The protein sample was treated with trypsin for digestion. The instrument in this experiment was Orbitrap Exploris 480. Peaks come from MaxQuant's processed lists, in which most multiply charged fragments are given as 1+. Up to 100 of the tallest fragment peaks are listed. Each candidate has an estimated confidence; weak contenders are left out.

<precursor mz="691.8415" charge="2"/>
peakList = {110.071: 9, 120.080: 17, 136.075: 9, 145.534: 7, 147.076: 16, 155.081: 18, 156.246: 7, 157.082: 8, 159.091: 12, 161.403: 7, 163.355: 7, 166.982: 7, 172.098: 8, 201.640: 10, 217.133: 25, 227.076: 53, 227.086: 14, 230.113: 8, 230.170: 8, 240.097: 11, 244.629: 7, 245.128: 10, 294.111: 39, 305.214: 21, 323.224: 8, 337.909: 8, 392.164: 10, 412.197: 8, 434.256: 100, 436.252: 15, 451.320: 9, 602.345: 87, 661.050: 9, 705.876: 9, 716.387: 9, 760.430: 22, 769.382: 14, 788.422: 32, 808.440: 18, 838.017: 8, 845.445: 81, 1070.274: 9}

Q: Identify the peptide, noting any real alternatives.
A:
#1 [+304.2071]-EPAWGPFM[+15.9949]Q [0.98]

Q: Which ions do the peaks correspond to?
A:
| m/z | ion |
|---|---|
| 147.076 | y1 |
| 294.111 | y2 |
| 434.256 | b1 |
| 602.345 | b3 |
| 788.422 | b4 |
| 845.445 | b5 |
| 230.113 | y2-CH4SO |
| 760.430 | a4 |
| 155.081 | internal GP |
| 217.133 | internal PF-CO |
| 245.128 | internal PF |
| 392.164 | internal PFM[+15.9949] |
| 412.197 | internal PAWG |
| 120.080 | imm. F |
| 159.091 | imm. W |
| 305.214 | intact tag |

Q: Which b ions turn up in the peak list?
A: b1, b3, b4 and b5.

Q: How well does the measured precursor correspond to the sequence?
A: Since the calculated m/z is 691.8403, the error works out to +1.7 ppm.

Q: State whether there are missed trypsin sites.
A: Zero missed sites.